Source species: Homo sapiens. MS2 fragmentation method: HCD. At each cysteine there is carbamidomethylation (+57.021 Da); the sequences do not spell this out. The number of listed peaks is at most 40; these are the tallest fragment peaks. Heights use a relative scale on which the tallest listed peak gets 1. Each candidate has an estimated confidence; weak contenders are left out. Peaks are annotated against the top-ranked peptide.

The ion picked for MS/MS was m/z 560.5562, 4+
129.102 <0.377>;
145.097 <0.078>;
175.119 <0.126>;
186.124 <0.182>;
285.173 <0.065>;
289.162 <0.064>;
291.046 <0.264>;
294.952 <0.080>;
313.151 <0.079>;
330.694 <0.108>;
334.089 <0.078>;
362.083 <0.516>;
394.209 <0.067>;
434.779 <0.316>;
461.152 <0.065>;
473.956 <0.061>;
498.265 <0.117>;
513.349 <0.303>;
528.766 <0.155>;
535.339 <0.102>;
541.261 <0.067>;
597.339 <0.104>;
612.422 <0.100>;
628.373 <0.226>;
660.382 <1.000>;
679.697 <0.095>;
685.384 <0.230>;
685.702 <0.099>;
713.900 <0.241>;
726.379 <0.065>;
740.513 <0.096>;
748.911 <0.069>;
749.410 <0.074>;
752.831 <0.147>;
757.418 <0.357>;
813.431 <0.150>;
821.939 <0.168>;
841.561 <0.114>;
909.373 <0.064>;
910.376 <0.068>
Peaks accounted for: 175.119 is y1 | 186.124 is b2 | 313.151 is internal PGGT | 498.265 is b6 | 513.349 is y4 | 535.339 is y9^2 | 541.261 is internal PGGTVE | 597.339 is b7 | 612.422 is y5 | 628.373 is y11^2 | 685.384 is y12^2 | 713.900 is y13^2 | 726.379 is b8 | 740.513 is y6 | 748.911 is y14-NH3^2 | 749.410 is y14-NH3^2 iso1 | 757.418 is y14^2 | 813.431 is y15-NH3^2 | 821.939 is y15^2 | 841.561 is y7
First choice: GKPGGTVESGNGEDLTKVPLKR (99%)
Backbone bonds with an ion: 13 of 21
Protein match: Lariat debranching enzyme (DBR1, Q9UK59)
Organism: Homo sapiens
Observed mass: 2238.196 Da